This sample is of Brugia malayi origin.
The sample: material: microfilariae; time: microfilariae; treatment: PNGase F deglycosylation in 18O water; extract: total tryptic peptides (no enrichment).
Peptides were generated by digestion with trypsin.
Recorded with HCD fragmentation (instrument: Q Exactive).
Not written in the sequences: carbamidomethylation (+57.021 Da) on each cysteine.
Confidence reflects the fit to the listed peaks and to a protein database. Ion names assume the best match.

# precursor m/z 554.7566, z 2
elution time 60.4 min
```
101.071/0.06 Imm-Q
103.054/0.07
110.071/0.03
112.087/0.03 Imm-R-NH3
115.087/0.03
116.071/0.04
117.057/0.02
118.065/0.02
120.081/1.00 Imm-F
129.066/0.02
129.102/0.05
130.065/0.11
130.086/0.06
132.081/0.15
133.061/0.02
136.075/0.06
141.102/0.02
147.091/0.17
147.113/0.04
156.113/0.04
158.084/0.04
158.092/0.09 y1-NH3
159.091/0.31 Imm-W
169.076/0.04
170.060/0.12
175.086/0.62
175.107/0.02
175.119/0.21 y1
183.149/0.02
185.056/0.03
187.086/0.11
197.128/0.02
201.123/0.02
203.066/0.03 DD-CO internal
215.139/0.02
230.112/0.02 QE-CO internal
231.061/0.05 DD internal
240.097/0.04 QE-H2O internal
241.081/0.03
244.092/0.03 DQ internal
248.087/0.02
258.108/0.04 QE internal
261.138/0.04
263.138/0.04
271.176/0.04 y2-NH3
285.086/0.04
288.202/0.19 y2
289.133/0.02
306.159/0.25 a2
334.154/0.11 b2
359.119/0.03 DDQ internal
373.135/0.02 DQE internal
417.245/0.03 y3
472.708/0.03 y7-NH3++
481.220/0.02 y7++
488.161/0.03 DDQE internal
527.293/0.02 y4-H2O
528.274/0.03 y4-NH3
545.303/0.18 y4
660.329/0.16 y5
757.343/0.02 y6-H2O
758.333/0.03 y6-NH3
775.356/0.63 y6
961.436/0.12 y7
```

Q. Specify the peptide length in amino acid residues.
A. Residue count: 8.

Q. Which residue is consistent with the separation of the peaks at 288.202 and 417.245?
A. A gap of 129.043 fits glutamate (E), residue mass 129.043.

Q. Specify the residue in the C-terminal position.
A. R, that is, arginine.

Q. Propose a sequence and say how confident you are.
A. FWDDQELR
Confidence: 99%